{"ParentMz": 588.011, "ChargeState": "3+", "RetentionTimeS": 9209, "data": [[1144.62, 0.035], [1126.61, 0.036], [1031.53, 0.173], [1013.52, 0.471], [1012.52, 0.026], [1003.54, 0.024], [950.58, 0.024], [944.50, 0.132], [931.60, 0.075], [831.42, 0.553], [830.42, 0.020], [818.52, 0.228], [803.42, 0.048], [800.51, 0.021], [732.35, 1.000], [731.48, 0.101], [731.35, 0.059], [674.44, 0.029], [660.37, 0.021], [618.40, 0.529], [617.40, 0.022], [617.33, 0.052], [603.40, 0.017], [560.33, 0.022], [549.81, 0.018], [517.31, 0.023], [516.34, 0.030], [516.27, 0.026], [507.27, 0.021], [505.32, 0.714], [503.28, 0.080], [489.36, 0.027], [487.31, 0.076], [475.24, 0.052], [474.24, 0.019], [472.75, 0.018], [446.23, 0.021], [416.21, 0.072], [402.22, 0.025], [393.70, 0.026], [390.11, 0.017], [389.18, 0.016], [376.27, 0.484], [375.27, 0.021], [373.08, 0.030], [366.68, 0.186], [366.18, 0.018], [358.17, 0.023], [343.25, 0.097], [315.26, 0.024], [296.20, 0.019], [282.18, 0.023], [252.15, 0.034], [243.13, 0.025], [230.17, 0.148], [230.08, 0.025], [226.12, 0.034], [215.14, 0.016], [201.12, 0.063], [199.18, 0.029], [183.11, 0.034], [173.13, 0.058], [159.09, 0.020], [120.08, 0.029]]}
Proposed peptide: (tmt)-IC(cam)NDVLSLLEK(tmt) (firm, 99%)
Modified residues: a TMT 6/10/11-plex tag on the N-terminus, carbamidomethylation on C2 and a TMT 6/10/11-plex tag on K11
Formula: C72[13C]8H138N16[15N]2O23S
Calculated monoisotopic mass: 1761.0112 Da
Explained intensity: 83%
Cleavages seen: 10 of 10
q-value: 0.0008
Protein: 14-3-3 domain-containing protein (YWHAZ, A0ABI7YC41)
Termini: one end was not made by the enzyme
Interpreted peaks: 173.13 (internal LS-CO), 183.11 (internal LS-H2O), 201.12 (internal LS), 215.14 (internal LE-CO), 230.08 (internal ND), 230.17 (whole tag), 243.13 (internal LE), 315.26 (a1), 343.25 (b1), 376.27 (y1), 390.11 (internal C(cam)ND), 487.31 (y2-H2O), 503.28 (b2), 505.32 (y2), 617.33 (b3), 618.40 (y3), 731.48 (y4), 732.35 (b4), 800.51 (y5-H2O), 803.42 (a5), 818.52 (y5), 831.42 (b5), 931.60 (y6), 944.50 (b6), 1003.54 (a7), 1013.52 (b7-H2O), 1031.53 (b7), 1126.61 (b8-H2O), 1144.62 (b8)

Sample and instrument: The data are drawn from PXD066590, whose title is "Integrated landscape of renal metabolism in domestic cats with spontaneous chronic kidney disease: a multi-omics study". The biological material was derived from Felis catus. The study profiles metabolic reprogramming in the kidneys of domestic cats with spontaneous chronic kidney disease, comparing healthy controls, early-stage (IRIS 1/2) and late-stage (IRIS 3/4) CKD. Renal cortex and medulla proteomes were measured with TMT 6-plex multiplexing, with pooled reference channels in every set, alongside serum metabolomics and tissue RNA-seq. Conditions of this sample: material: kidney cortex. Proteins were proteolysed with trypsin. Run on Orbitrap Fusion Lumos.